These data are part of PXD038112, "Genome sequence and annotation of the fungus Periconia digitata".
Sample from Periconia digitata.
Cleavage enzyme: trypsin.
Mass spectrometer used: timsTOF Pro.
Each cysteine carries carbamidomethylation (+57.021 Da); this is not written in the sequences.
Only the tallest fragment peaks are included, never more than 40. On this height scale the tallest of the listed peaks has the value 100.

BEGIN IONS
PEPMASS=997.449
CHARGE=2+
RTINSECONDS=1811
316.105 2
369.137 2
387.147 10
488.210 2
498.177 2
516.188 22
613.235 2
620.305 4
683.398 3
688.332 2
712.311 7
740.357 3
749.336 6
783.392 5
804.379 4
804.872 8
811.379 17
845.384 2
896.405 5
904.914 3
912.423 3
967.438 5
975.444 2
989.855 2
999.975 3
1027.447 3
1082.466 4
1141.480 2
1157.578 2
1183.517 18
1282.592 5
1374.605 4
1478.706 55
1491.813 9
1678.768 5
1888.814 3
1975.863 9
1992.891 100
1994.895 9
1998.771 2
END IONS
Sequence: DAEAEPVVTDAFETEQSR
Est. probability: 0.99
Runners-up: none found
Elemental formula: C83H128N22O35 | Calculated mass: 1992.8912 Da | Matched intensity: 52% | Backbone bonds with an ion: 11 of 17 | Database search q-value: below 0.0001 | Source protein: Uncharacterized protein (PDIGIT_LOCUS11437, A0A9W4UN15) | Protein's organism: Periconia digitata | Order taken from the database: D1-E3, T14-R18
Annotation: 369.14 -> b4-H2O | 387.15 -> b4 | 498.18 -> b5-H2O | 516.19 -> b5 | 613.24 -> b6 | 620.31 -> y5 | 712.31 -> b7 | 749.34 -> y6 | 804.38 -> y14++ | 811.38 -> b8 | 896.41 -> y7 | 912.42 -> b9 | 967.44 -> y8 | 1027.45 -> b10 | 1082.47 -> y9 | 1183.52 -> y10 | 1282.59 -> y11 | 1374.61 -> b13 | 1478.71 -> y13 | 1678.77 -> y15